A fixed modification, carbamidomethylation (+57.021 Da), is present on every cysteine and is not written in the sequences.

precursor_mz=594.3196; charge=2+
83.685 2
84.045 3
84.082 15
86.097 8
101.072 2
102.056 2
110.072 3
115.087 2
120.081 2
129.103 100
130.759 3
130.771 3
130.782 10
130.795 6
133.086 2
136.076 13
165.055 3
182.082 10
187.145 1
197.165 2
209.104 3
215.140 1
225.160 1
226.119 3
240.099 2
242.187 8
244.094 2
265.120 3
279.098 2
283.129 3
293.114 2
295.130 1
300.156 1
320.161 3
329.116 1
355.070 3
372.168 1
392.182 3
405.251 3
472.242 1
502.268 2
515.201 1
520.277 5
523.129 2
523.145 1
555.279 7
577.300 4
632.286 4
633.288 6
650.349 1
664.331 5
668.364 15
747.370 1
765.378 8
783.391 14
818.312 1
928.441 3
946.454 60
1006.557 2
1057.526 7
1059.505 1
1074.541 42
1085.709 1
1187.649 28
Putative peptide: IKYDLKGSTY
How sure: high
Other candidates: none close
PTMs: none
Formula: C55H86N12O17
Calculated monoisotopic mass: 1186.6234 Da
Error: +1.1 ppm
Cleavages seen: 7 of 9
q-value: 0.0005
Measured neutral mass: 1186.625 Da
Peak assignments: y8 946.454 | y9 1074.541 | imm K-NH3 84.082 | y6 668.364 | y7 783.391 | imm Y 136.076 | y1 182.082 | imm L/I 86.097 | y7-H2O 765.378 | b2 242.187 | y5 555.279 | y9-NH3 1057.526 | b4 520.277 | y2-H2O 265.120 | b3 405.251 | int(YDL) 392.182 | y2 283.129 | y8-H2O 928.441 | int(YD) 279.098 | b4-H2O 502.268 | b9 1006.557 | b2-NH3 225.160 | y6-H2O 650.349

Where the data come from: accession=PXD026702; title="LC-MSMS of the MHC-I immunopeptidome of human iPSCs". In terms of species, the sample is from Homo sapiens. Enzyme field: none; sample not digested. The mass spectrometer used for acquisition was Q Exactive HF.